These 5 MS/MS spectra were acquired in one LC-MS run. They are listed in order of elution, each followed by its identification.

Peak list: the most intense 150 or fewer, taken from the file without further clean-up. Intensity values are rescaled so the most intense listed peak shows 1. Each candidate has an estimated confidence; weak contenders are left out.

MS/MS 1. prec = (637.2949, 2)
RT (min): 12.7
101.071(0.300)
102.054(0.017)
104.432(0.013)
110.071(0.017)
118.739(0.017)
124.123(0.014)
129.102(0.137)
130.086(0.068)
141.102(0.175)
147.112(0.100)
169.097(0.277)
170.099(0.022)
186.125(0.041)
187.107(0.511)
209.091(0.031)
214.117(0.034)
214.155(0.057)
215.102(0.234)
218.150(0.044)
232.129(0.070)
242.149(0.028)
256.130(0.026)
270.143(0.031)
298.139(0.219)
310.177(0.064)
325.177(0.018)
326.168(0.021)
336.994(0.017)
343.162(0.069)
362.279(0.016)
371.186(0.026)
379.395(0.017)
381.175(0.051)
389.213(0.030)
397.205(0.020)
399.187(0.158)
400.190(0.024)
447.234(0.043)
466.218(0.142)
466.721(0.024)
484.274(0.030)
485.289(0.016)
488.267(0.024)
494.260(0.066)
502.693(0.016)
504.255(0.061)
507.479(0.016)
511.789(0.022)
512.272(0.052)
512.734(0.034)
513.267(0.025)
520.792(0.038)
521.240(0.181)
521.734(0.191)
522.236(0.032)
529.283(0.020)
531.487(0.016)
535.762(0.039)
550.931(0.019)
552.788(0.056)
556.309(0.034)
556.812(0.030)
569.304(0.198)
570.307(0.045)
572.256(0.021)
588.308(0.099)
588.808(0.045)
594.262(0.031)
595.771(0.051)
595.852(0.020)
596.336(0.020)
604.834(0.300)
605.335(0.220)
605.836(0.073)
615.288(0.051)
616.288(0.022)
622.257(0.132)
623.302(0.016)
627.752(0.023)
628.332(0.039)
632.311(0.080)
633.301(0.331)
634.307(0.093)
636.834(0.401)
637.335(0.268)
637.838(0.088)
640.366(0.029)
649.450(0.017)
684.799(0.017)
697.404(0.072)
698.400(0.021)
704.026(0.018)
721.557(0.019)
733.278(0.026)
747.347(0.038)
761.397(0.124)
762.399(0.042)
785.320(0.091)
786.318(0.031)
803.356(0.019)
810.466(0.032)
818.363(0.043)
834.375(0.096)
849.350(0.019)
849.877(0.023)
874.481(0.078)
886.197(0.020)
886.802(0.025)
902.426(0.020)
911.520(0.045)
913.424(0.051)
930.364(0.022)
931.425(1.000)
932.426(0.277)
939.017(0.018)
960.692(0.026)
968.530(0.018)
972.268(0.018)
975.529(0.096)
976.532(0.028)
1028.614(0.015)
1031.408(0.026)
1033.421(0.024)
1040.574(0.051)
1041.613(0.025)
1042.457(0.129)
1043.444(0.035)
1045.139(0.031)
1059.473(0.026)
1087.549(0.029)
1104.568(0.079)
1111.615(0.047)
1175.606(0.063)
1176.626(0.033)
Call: N(+0.98)VQPSDQGHYK [very high, 98%]
PTMs: deamidation on N1 | Matched intensity: 41% | From protein: Prostaglandin F2 receptor negative regulator (PTGFRN, Q9P2B2) | Protein positions: 108-118 | Protein's organism: Homo sapiens
Annotated peaks: y8 931.425; a2 187.107; Imm-Q 101.071; y8+i 932.426; b2 215.102; y9-NH3²⁺ 521.734; y9-H2O²⁺ 521.240; y8²⁺ 466.218; y1-H2O 129.102; internal PSDQGH 622.257; y9-NH3 1042.457; y1 147.112; y7 834.375; y5 632.311; b3 343.162; y1-NH3 130.086; y2 310.177; y4 504.255; y8-H2O 913.424; y5-NH3 615.288; y3 447.234; y6 747.347; y9-NH3²⁺+i 522.236; y9 1059.473; y8²⁺+i 466.721; y5-NH3+i 616.288; Imm-H 110.071

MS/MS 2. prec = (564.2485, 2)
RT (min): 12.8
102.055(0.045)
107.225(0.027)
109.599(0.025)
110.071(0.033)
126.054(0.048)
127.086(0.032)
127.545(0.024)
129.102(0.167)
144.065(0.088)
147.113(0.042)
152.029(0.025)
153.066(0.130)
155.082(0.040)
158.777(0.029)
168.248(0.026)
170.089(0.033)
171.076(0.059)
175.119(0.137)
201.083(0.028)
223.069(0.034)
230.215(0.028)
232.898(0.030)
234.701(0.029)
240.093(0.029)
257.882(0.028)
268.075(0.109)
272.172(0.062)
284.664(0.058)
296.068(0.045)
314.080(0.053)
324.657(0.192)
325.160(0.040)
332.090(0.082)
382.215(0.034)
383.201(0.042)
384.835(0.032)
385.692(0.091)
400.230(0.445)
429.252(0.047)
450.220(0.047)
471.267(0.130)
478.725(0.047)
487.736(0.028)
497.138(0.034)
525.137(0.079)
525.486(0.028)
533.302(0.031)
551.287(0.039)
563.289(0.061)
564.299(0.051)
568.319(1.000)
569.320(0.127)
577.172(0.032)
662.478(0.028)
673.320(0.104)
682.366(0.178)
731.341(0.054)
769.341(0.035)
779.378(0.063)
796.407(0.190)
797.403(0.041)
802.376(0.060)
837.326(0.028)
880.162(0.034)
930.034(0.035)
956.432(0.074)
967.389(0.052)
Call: (+42.01)-EC(+57.02)NNPAPQR [very high, 99%]
PTMs: acetylation on the N-terminus and carbamidomethylation on C2 | Matched intensity: 53% | From protein: Complement component C6 (C6, P13671) | Protein positions: 588-596 | Protein's organism: Homo sapiens
Annotated peaks: y5 568.319; y3 400.230; y7 796.407; y6 682.366; y1 175.119; y4 471.267; y5+i 569.320; a1 144.065; b2 332.090; y8 956.432; y7-NH3 779.378; y5²⁺ 284.664; b2-H2O 314.080; y8²⁺ 478.725; Imm-E 102.055; y3-NH3 383.201; y5-NH3 551.287

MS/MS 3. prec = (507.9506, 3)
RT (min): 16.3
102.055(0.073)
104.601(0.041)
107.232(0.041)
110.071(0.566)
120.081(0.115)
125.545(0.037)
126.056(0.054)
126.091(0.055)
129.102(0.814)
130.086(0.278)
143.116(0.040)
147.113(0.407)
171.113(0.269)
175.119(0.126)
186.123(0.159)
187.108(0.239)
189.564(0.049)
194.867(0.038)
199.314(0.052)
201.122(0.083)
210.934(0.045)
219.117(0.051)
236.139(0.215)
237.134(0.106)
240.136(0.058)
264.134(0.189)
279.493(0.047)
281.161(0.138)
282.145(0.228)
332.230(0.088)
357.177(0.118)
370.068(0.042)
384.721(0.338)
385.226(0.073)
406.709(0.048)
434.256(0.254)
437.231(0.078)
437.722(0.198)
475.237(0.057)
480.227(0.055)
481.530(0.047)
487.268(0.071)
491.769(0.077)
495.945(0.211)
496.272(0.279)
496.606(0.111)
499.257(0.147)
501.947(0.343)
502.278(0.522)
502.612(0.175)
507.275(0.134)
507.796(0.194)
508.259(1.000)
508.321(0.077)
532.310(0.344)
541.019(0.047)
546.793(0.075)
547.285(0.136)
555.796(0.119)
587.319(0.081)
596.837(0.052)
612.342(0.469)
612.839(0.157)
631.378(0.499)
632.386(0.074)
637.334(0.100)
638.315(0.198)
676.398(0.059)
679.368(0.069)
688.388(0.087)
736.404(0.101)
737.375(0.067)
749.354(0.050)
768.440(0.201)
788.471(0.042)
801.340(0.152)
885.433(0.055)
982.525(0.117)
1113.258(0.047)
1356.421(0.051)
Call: (+42.01)-QKLQDVHVAEGKK [high, 95%]
PTMs: acetylation on the N-terminus | Matched intensity: 63% | From protein: Myosin light chain kinase, smooth muscle (MYLK, Q15746) | Protein positions: 1102-1114 | Protein's organism: Homo sapiens
Annotated peaks: y1-H2O 129.102; Imm-H 110.071; parent-NH3³⁺ 502.278; y6 631.378; y11²⁺ 612.342; y1 147.113; y5 532.310; parent-H2O³⁺ 501.947; y7²⁺ 384.721; y1-NH3 130.086; internal VA 171.113; y8²⁺ 434.256; b2-NH3 282.145; y7 768.440; b7-NH3²⁺ 437.722; b5-NH3 638.315; parent-NH3³⁺+i 502.612; internal GK 186.123; y11²⁺+i 612.839; b2-H2O 281.161; y10-NH3²⁺ 547.285; y10²⁺ 555.796; internal LQD 357.177; y9 982.525; internal VH 237.134; b6-H2O 736.404; b5-H2O 637.334; y3 332.230; b7-H2O²⁺ 437.231; y9²⁺ 491.769; y10-H2O²⁺ 546.793; y6+i 632.386; Imm-E 102.055; y7²⁺+i 385.226; b12-H2O²⁺ 679.368; b6-NH3 737.375; y12²⁺ 676.398

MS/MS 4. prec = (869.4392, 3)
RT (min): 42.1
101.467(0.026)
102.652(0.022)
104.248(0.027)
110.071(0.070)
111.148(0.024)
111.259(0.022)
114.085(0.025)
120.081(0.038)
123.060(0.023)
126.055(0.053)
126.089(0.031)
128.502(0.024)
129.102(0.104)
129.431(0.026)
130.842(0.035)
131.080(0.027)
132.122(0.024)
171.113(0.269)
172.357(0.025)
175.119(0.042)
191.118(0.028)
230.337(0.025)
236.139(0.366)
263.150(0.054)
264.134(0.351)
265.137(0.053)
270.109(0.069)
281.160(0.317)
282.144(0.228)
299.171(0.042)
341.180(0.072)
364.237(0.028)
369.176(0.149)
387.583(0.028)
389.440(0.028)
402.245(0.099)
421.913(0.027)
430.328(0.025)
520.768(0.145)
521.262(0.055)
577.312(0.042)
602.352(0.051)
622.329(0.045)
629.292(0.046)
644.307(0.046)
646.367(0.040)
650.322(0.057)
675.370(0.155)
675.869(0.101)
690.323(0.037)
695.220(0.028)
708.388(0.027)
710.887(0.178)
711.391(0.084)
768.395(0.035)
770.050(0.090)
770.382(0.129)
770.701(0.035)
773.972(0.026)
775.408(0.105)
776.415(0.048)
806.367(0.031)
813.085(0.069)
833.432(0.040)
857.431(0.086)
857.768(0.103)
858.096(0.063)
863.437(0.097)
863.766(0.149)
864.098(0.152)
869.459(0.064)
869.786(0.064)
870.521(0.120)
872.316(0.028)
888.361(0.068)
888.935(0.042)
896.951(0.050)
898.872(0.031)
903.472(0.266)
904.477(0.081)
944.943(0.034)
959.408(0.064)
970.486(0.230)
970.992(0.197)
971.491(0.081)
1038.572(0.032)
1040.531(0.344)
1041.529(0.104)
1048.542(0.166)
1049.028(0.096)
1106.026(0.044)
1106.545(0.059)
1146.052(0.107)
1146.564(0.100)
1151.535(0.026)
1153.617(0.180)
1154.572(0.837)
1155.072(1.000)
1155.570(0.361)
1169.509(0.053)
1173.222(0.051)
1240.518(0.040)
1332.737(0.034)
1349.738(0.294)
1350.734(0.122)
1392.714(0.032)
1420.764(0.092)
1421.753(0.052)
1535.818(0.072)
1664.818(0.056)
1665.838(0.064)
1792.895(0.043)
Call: (+42.01)-QKPDGVFQEDAPVIHQEMIGGLR [very high, 98%]
PTMs: acetylation on the N-terminus | Matched intensity: 71% | From protein: Complement C3 (C3, P01024) | Protein positions: 1112-1134 | Protein's organism: Homo sapiens
Annotated peaks: y21²⁺+i 1155.072; y21²⁺ 1154.572; y21²⁺+2i 1155.570; y9 1040.531; b2-H2O 281.160; y12 1349.738; internal IG 171.113; y8 903.472; y17²⁺ 970.486; b2-NH3 282.144; y17²⁺+i 970.992; y10 1153.617; y13²⁺ 710.887; y19²⁺ 1048.542; y12²⁺ 675.370; parent-H2O³⁺+2i 864.098; parent-H2O³⁺+i 863.766; internal PDGV 369.176; y9²⁺ 520.768; y21³⁺+i 770.382; y12+i 1350.734; y21-NH3²⁺ 1146.052; y7 775.408; y9+i 1041.529; y12²⁺+i 675.869; y21-NH3²⁺+i 1146.564; y4 402.245; parent-H2O³⁺ 863.437; y13 1420.764; y21³⁺ 770.050; y13²⁺+i 711.391; y8+i 904.477; y17²⁺+2i 971.491; internal KPD 341.180; y14 1535.818; Imm-H 110.071; internal PDG 270.109; b6-NH3 650.322; y15 1664.818; b10-NH3 1169.509; y16²⁺ 896.951; y7+i 776.415; b11²⁺ 629.292; internal PDGVFQ 644.307; y20²⁺ 1106.026; y16 1792.895; y10²⁺ 577.312; y1 175.119; b2 299.171; y6 646.367; Imm-F 120.081; y14²⁺ 768.395; b21-NH3²⁺ 1151.535

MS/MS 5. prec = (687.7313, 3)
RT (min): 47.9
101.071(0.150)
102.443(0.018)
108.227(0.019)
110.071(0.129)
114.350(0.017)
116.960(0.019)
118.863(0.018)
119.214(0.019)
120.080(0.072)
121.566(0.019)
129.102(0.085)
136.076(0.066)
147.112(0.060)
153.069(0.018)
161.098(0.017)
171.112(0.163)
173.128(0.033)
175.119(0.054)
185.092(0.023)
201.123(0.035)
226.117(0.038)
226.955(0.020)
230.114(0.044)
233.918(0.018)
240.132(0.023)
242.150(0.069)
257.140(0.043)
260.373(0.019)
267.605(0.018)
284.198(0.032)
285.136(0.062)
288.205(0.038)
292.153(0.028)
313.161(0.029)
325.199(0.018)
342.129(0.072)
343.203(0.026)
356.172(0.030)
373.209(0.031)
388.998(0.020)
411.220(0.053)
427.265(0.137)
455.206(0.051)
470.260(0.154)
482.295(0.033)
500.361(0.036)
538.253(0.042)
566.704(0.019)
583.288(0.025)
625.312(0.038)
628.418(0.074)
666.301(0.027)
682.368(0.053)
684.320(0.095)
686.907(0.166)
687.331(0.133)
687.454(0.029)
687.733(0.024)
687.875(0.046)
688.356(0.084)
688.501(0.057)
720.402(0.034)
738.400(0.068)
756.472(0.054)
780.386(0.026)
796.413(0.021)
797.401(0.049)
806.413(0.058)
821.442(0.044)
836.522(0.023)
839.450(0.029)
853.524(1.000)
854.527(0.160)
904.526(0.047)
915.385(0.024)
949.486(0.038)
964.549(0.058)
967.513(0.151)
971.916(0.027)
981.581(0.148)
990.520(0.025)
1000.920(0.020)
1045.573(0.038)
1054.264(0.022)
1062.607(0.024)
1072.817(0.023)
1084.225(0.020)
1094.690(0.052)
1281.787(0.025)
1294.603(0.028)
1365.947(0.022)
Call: (+42.01)-LKPEDITQIQPQQLVLR [very high, 99%]
PTMs: acetylation on the N-terminus | Matched intensity: 52% | From protein: Integrin beta-1 (ITGB1, P05556) | Protein positions: 106-122 | Protein's organism: Homo sapiens
Annotated peaks: y7 853.524; y7+i 854.527; b8 967.513; Imm-Q 101.071; y8 981.581; y7²⁺ 427.265; internal PEDITQ 684.320; y5 628.418; internal PED 342.129; internal QI 242.150; b6 738.400; y8-NH3 964.549; y6 756.472; y1 175.119; b7-H2O²⁺ 411.220; y9 1094.690; b7-H2O 821.442; internal TQ 230.114; b8-H2O 949.486; b5 625.312; internal QP 226.117; y2 288.205; y4 500.361; b6-H2O 720.402; b2 284.198; b7 839.450; b5²⁺ 313.161; parent³⁺ 687.733

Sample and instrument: The sample originates from Homo sapiens. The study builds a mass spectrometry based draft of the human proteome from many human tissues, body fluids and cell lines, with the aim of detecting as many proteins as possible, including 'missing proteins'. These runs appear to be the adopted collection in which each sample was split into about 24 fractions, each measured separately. For digestion, trypsin was used. Fragmentation was carried out by HCD.